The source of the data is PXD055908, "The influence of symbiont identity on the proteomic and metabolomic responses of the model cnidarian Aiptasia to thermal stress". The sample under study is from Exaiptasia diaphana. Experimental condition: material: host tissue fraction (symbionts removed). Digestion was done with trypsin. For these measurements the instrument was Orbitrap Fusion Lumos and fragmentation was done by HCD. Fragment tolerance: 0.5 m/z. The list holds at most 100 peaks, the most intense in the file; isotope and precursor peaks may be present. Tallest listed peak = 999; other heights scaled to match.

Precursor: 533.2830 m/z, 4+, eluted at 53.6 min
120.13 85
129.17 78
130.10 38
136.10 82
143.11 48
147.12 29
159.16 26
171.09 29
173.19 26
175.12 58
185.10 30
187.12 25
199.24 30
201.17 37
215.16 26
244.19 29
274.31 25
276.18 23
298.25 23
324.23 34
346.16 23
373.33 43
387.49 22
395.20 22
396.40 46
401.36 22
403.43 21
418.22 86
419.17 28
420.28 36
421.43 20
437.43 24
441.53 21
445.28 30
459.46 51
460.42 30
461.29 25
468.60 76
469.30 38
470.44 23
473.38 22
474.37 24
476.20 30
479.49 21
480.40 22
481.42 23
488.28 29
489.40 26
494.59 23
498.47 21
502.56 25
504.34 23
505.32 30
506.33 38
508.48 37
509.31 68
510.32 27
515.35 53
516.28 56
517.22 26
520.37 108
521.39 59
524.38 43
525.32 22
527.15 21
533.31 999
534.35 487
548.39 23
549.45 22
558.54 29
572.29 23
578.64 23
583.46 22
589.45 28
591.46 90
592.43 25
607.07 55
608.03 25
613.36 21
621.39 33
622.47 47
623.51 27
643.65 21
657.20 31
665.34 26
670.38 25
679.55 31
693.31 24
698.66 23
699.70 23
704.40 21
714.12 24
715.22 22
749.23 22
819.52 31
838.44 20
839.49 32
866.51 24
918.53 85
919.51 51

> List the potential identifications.
KHENFYVPPEANLAFVVR [0.99]

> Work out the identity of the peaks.
120.13 = F immonium; 136.10 = Y immonium; 175.12 = y1; 274.31 = y2; 373.33 = y3; 395.20 = b3; 508.48 = b8^2; 509.31 = b4; 510.32 = b4+i; 520.37 = y4; 558.54 = y10^2; 591.46 = y5; 592.43 = y5+i; 607.07 = y11^2; 621.39 = b10^2; 714.12 = b12^2; 819.52 = b6; 918.53 = b7; 919.51 = b7+i

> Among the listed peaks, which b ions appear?
b3, b4, b6, b7, b8, b10 and b12.

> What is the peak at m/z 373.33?
m/z 373.33 is due to y3, that is, the last 3 residues (VVR), charge 1+.